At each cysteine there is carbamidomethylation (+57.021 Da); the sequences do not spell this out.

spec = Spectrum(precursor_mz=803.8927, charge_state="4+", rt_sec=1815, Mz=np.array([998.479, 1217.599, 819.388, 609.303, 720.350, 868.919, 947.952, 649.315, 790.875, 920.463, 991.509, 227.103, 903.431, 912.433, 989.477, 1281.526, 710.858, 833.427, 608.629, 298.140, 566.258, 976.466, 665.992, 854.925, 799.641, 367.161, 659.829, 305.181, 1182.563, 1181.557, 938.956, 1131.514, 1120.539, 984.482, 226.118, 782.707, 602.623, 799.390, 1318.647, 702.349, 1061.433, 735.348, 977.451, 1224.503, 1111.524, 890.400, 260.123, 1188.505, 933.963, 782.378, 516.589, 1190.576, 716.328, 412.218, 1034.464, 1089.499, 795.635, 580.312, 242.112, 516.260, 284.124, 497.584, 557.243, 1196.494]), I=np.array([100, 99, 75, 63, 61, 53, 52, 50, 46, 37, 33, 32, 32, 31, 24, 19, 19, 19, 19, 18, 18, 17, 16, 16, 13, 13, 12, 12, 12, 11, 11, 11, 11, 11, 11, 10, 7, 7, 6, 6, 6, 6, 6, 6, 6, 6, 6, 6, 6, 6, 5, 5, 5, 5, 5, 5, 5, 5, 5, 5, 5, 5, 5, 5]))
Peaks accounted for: 305.181: y3, 649.315: y6, 720.350: y7, 833.427: y8, 920.463: y9, 991.509: y10, 1120.539: y11, 1217.599: y12, 609.303: y12++, 1318.647: y13, 659.829: y13++, 977.451: y30+++, 412.218: b4, 580.312: b6, 710.858: b15++, 790.875: b16++, 819.388: b17++, 868.919: b18++, 912.433: b19++, 608.629: b19+++, 947.952: b20++, 998.479: b21++, 665.992: b21+++, 1111.524: b23++, 1190.576: b25++, 702.349: y7-H2O, 903.431: y9-NH3, 938.956: b20-H2O++, 989.477: b21-H2O++, 1181.557: b25-H2O++, 799.390: parent-H2O++++, 799.641: parent-NH3++++, 227.103: internal-EP, 242.112: internal-PSG, 260.123: internal-SAT, 284.124: internal-PGE, 298.140: internal-EPA
Best hit: KPGEPAPSTRPSGSACGVSATPEASLASQESAK (almost certain)
Modifications: only the fixed ones
Theoretical neutral mass: 3211.5415 Da
Error: +0.0 ppm
Matched intensity: 81%
Bonds covered: 17 of 32
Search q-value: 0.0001
Protein match: Cyclic phosphodiesterase-like protein (TGGT1_249780, S7V0M9)
Residues: 138-170
Taxon: Toxoplasma gondii
Measured neutral mass: 3211.542 Da
Order not shown by the fragments: K1-G3, P5-A6, P7-A15, S28-E30, S31-K33

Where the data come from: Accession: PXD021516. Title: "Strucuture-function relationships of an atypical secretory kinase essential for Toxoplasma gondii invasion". The sample was obtained from Toxoplasma gondii GT1. The protease here was trypsin. Instrument of acquisition: Q Exactive Plus.